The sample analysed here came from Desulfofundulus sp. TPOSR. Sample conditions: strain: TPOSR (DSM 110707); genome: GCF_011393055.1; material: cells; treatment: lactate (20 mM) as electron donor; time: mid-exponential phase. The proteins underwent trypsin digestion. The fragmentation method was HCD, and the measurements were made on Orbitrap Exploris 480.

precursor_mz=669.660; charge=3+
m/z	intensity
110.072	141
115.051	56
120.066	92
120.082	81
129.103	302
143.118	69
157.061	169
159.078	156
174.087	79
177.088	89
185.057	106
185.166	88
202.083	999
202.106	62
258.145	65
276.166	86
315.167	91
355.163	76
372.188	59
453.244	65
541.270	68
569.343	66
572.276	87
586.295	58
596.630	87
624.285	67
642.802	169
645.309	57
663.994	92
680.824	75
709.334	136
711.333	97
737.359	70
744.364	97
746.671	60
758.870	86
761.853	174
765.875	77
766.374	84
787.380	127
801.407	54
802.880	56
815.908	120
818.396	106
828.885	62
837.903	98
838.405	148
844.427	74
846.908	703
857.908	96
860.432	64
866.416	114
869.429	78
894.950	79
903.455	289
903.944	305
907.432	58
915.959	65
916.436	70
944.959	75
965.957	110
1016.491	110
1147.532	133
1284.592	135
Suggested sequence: SNLGLTHHMFGRDHAGVGT
Probability correct: 99%
Modifications: none
Formula: C85H131N29O26S
Calculated mass: 2005.9541 Da
Cleavages seen: 14 of 18
Protein: sulfate adenylyltransferase (SAMN02745219_03055, A0A1M6L4S9)
Residues: 288-306
Cleavage: one end was not made by the enzyme
Labelled peaks: 110.07 H immonium, 120.07 y1, 120.08 F immonium, 159.08 y2-H2O, 174.09 a2, 177.09 y2, 185.06 b2-NH3, 202.08 b2, 258.15 y3-H2O, 315.17 b3, 355.16 b4-NH3, 372.19 b4, 541.27 y6, 642.80 y12 2+, 663.99 p-NH3 3+, 711.33 y13 2+, 761.85 y14 2+, 818.40 y15 2+, 828.89 b15-H2O 2+, 837.90 b15 2+, 838.41 y16-NH3 2+, 846.91 y16 2+, 857.91 b16-NH3 2+, 860.43 b8, 866.42 b16 2+, 869.43 y9, 894.95 y17-NH3 2+, 903.46 y17 2+, 907.43 b17-NH3 2+, 915.96 b17 2+, 1016.49 y10, 1147.53 y11, 1284.59 y12